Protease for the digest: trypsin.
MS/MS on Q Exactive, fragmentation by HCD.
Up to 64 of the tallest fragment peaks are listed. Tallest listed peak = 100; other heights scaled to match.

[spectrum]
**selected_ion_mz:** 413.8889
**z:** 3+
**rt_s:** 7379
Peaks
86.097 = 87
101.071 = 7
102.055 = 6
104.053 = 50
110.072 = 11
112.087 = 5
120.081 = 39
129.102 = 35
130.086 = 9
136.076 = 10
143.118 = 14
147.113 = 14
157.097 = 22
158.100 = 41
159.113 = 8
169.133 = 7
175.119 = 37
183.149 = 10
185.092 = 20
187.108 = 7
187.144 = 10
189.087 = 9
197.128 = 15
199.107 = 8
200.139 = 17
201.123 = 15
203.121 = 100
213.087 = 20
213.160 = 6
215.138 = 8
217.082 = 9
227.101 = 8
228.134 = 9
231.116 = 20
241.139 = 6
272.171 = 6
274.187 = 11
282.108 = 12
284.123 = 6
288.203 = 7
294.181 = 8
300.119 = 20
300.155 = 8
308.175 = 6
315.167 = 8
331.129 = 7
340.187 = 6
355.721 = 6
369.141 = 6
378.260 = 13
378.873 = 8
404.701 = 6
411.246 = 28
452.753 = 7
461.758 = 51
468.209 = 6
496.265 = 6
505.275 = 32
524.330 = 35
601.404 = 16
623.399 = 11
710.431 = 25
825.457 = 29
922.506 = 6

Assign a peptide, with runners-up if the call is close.
MVSPDSVLHVR
Probability: 0.99

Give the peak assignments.
y1 +R at 175.119, y2 +V at 274.187, y3 +H at 411.246, y4 +L at 524.330, y5 +V at 623.399, y6 +S at 710.431, y6²⁺ at 355.721, y7 +D at 825.457, y8 +P at 922.506, y8²⁺ at 461.758, y8³⁺ at 308.175, y9²⁺ +S at 505.275, b2 +MV at 231.116, y8-H2O²⁺ at 452.753, y9-H2O²⁺ at 496.265, a2 at 203.121, internal SP-CO at 157.097, internal VS-CO at 159.113, internal SP at 185.092, internal VS at 187.108, internal PD at 213.087, internal VL at 213.160, internal SPD-H2O at 282.108, internal SPD at 300.119, immonium L/I at 86.097, immonium M at 104.053, immonium H at 110.072, immonium R-NH3 at 112.087